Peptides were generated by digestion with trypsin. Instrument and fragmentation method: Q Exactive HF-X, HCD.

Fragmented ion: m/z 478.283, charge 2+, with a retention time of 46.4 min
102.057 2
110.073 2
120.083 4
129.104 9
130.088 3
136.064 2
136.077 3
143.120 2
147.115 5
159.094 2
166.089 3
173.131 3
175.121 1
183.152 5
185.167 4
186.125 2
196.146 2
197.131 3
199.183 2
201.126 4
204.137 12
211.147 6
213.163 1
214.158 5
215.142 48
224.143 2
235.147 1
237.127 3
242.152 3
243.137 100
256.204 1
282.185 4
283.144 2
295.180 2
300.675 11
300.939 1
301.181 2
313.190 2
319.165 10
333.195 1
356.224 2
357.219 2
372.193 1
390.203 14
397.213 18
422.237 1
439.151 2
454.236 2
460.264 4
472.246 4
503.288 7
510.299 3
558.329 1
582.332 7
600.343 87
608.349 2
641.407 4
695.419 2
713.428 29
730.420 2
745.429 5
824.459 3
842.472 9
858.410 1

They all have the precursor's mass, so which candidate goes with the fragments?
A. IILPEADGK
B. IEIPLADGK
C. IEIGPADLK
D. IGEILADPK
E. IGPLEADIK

Answer: B (IEIPLADGK). Totals of matched b and y ions: 5 for A, 12 for B, 9 for C, 2 for D and 3 for E.

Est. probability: 0.99
What each peak is: {"Imm-E": 102.057, "y1-H2O": 129.104, "y1-NH3": 130.088, "y1": 147.115, "internal-IP-CO": 183.152, "y2-H2O": 186.125, "y2": 204.137, "internal-IP": 211.147, "a2": 215.142, "b2": 243.137, "internal-PLA": 282.185, "y6++": 300.675, "y3": 319.165, "b3": 356.224, "y7++": 357.219, "y4-H2O": 372.193, "y4": 390.203, "internal-PLAD": 397.213, "internal-PLADG": 454.236, "y5": 503.288, "y6-H2O": 582.332, "y6": 600.343, "y7-H2O": 695.419, "y7": 713.428, "y8-H2O": 824.459, "y8": 842.472}